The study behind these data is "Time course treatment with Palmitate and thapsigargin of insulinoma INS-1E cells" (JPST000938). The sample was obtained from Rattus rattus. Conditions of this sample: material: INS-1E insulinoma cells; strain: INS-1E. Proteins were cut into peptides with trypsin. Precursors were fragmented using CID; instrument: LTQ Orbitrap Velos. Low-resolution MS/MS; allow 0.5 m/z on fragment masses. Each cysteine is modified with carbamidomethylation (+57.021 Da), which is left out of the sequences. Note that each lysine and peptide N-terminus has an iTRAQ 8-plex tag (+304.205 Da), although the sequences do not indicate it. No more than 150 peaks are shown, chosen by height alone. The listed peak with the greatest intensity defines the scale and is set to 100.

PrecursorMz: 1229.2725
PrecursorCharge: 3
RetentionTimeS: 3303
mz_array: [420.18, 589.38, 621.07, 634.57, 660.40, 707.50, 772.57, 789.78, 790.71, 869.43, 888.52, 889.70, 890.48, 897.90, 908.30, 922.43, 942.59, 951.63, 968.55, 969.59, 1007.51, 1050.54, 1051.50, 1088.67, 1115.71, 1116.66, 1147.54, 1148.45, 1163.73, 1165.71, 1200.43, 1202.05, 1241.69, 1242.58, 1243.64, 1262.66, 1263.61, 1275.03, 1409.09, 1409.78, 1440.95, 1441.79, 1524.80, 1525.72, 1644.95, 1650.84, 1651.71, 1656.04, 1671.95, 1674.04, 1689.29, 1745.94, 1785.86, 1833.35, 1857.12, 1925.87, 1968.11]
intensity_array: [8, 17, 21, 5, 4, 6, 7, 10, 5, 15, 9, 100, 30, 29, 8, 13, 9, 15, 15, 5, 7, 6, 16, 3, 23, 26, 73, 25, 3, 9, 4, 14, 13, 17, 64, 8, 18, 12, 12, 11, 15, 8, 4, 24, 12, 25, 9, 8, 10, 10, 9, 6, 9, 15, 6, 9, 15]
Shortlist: {"DIEQVPQQPTYVQALFDFDPQEDGELGFR": 0.90}
Modifications: only the fixed ones | Theoretical neutral mass: 3684.7891 Da | Matched intensity: 41% | Bonds covered: 12 of 28 | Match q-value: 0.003 | Protein match: Growth factor receptor-bound protein 2 (Grb2, P62994) | Position in protein: 150-178 | Precursor neutral mass: 3684.796 Da
Assignments: 420.18 = b1 | 634.57 = a3 | 660.40 = y6-H2O | 772.57 = b4-H2O | 889.70 = b5 | 922.43 = y8 | 942.59 = b14-H2O^2 | 951.63 = b14^2 | 968.55 = b6-H2O | 1050.54 = y9 | 1147.54 = y10 | 1148.45 = y10 M+1 | 1242.58 = b8 | 1262.66 = y11 | 1409.78 = y12 | 1440.95 = b10 | 1441.79 = b10 M+1 | 1524.80 = y13 | 1671.95 = y14 | 1674.04 = b27-H2O^2